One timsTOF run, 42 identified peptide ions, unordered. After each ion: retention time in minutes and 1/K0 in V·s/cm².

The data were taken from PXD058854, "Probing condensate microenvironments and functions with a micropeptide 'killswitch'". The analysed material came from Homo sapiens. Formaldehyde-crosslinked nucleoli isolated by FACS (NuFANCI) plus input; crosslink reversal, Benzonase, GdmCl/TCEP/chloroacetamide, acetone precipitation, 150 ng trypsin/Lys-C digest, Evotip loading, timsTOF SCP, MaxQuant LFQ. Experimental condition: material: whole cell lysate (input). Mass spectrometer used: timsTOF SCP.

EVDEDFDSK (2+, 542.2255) RT 15.8 min; 1/K0 = 0.853
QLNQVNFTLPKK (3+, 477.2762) RT 31.0 min; 1/K0 = 0.770
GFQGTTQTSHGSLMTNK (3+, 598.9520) RT 18.3 min; 1/K0 = 0.817
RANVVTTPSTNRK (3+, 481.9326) RT 11.4 min; 1/K0 = 0.794
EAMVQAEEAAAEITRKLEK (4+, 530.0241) RT 44.2 min; 1/K0 = 0.791
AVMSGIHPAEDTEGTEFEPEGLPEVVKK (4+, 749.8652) RT 39.0 min; 1/K0 = 0.960
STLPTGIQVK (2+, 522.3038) RT 28.4 min; 1/K0 = 0.848
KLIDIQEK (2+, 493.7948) RT 20.2 min; 1/K0 = 0.848
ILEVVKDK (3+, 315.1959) RT 18.8 min; 1/K0 = 0.659
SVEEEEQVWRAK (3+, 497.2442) RT 22.3 min; 1/K0 = 0.765
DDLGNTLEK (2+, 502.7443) RT 19.3 min; 1/K0 = 0.846
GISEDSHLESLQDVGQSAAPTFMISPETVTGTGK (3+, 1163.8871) RT 48.1 min; 1/K0 = 1.125
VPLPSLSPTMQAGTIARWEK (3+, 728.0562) RT 45.2 min; 1/K0 = 0.982
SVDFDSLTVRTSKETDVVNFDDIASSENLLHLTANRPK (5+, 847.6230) RT 50.5 min; 1/K0 = 1.017
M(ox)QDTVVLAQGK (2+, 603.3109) RT 23.7 min; 1/K0 = 0.913
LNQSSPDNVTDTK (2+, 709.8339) RT 14.0 min; 1/K0 = 0.955
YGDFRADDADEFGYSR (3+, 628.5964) RT 29.7 min; 1/K0 = 0.838
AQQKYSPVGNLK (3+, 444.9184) RT 31.3 min; 1/K0 = 0.718
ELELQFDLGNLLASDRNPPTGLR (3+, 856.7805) RT 58.0 min; 1/K0 = 1.055
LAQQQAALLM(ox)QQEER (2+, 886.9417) RT 31.9 min; 1/K0 = 1.094
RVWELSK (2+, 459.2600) RT 19.8 min; 1/K0 = 0.816
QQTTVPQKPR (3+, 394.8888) RT 11.3 min; 1/K0 = 0.773
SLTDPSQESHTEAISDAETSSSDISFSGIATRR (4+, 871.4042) RT 36.8 min; 1/K0 = 1.030
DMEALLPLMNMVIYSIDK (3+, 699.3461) RT 65.0 min; 1/K0 = 0.947
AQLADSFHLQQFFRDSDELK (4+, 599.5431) RT 47.3 min; 1/K0 = 0.889
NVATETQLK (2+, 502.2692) RT 15.5 min; 1/K0 = 0.823
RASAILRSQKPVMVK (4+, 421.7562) RT 17.1 min; 1/K0 = 0.773
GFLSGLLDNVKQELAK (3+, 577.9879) RT 57.6 min; 1/K0 = 0.848
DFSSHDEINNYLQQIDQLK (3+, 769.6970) RT 48.3 min; 1/K0 = 0.890
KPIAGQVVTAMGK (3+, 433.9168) RT 23.4 min; 1/K0 = 0.770
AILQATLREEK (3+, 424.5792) RT 23.8 min; 1/K0 = 0.738
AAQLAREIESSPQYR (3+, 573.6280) RT 24.8 min; 1/K0 = 0.853
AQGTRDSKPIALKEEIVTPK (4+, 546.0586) RT 24.1 min; 1/K0 = 0.878
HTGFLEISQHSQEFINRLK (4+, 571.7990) RT 39.6 min; 1/K0 = 0.846
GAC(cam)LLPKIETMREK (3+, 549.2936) RT 30.6 min; 1/K0 = 0.840
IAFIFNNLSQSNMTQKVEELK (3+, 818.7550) RT 48.9 min; 1/K0 = 1.050
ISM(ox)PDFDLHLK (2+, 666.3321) RT 44.2 min; 1/K0 = 0.969
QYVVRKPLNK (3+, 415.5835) RT 13.2 min; 1/K0 = 0.702
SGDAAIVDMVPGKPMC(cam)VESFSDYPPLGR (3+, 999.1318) RT 50.0 min; 1/K0 = 1.046
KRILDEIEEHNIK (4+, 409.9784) RT 25.9 min; 1/K0 = 0.725
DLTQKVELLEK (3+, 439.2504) RT 33.3 min; 1/K0 = 0.738
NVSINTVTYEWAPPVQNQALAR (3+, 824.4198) RT 45.9 min; 1/K0 = 0.947